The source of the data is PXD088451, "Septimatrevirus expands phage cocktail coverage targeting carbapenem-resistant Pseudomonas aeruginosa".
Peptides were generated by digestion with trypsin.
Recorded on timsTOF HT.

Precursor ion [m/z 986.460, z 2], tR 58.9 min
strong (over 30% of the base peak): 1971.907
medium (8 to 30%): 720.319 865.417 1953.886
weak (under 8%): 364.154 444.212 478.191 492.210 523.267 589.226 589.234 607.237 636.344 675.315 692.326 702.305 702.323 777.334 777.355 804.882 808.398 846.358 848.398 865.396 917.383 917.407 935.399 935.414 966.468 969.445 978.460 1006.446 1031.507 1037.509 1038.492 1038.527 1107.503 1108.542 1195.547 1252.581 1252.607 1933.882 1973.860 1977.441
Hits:
1) EFSQDIGSAATGGDLGYAGR (confident, 99%)
PTMs: none
Monoisotopic mass: 1970.8970 Da
Backbone bonds with an ion: 13 of 19
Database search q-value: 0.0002
Assigned peaks: prec at 1971.907, y9 at 865.417, b6 at 720.319, y10 at 966.468, y11 at 1037.509, b5-H2O at 589.226, b5 at 607.237, a10 at 978.460, y14 at 1252.581, y8 at 808.398, y12 at 1108.542, y5 at 523.267, y6 at 636.344, b7 at 777.334, y18^2 at 848.398, b9 at 935.414, b6-H2O at 702.305, y17^2 at 804.882, a6 at 692.326, internal SQDI at 444.212, b11 at 1107.503, y13 at 1195.547, b10 at 1006.446, b3 at 364.154, b4 at 492.210, b8-H2O at 846.358, b9-H2O at 917.407